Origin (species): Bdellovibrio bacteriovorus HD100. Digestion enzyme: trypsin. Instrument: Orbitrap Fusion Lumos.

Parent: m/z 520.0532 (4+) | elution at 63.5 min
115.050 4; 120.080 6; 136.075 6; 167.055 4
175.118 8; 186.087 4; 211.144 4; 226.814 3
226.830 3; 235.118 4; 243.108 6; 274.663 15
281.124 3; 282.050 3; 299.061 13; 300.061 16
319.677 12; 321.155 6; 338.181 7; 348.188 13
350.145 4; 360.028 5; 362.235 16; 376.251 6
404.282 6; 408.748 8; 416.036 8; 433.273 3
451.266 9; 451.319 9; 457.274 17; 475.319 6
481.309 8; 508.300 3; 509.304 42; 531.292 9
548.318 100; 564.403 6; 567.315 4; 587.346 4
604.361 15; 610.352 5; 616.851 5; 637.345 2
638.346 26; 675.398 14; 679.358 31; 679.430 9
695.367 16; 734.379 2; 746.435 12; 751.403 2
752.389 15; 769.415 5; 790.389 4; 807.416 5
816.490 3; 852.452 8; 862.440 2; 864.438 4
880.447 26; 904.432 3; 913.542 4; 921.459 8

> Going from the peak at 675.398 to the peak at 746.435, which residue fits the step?
Subtraction gives 71.037, which matches the residue mass of alanine (A) (71.037).

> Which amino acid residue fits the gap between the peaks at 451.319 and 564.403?
That is a gap of 113.084, so it matches leucine or isoleucine (L/I) (residue mass 113.084).

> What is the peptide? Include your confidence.
(tmtpro)-VAEAAVVGYPHDIK(tmtpro)
Probability correct: 0.99

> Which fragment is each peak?
136.075 -> Imm-Y | 404.282 -> b(1) | 408.748 -> y(4)^2 | 451.319 -> y(1) | 457.274 -> y(5)^2 | 475.319 -> b(2) | 564.403 -> y(2) | 567.315 -> y(7)^2 | 604.361 -> b(3) | 616.851 -> y(8)^2 | 675.398 -> b(4) | 679.430 -> y(3) | 746.435 -> b(5) | 816.490 -> y(4) | 913.542 -> y(5)
Looks chimeric with: (tmtpro)-GFEGGQMPLYR, 3+, precursor 520.27. Ions: 175.118 -> y(1) | 338.181 -> y(2) | 451.266 -> y(3) | 509.304 -> b(2) | 548.318 -> y(4) | 638.346 -> b(3) | 679.358 -> y(5) | 695.367 -> b(4) | 752.389 -> b(5) | 807.416 -> y(6) | 864.438 -> y(7) | 880.447 -> b(6) | 921.459 -> y(8)